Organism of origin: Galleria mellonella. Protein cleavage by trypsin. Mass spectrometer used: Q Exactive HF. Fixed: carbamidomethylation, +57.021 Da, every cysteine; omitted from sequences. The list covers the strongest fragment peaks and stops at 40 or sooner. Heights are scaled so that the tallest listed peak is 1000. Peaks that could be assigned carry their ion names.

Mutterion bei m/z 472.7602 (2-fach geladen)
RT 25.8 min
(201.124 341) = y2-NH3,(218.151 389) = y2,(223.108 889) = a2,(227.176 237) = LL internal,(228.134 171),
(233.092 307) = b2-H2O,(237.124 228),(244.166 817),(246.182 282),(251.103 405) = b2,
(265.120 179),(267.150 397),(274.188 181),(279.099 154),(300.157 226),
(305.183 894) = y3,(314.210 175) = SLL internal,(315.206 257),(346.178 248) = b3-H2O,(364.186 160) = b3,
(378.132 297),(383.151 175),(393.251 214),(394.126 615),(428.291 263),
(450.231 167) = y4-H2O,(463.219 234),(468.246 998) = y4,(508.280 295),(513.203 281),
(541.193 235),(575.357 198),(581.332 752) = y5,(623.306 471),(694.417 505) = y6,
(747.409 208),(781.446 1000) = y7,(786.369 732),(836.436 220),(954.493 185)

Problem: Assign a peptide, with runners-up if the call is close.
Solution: YSLLYSAK
How sure: confident
Alternatives: n/a